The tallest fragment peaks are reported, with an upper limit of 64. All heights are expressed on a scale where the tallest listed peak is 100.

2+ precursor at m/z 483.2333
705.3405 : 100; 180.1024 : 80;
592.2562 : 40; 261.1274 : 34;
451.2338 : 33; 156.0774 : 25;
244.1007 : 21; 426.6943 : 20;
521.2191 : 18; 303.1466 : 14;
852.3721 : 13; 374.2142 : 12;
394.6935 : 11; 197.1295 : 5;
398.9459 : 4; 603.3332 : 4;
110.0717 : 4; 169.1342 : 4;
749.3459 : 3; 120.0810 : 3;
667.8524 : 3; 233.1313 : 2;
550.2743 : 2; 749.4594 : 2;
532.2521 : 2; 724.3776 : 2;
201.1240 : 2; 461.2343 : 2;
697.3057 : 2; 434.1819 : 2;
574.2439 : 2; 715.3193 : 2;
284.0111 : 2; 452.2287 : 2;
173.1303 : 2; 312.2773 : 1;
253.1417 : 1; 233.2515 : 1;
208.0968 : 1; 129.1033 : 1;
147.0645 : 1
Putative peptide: LM(ox)LASMFH
Confidence: 99%
Other contenders: nothing close
Backbone bonds with an ion: 7 of 7 | Protein: Trafficking protein particle complex subunit 4 (TRAPPC4, Q9Y296) | Order taken from the database: none
Fragment ions: 705.34 y6; 592.26 y5; 261.13 b2; 451.23 p-CH4SO++; 156.08 y1; 426.69 y7++; 521.22 y4; 303.15 y2; 852.37 y7; 374.21 b3; 394.69 y7-CH4SO++; 197.13 b2-CH4SO; 110.07 imm. H; 120.08 imm. F; 233.13 a2; 434.18 y3; 574.24 y5-H2O

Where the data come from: Source species: Homo sapiens. Fragmentation used: HCD.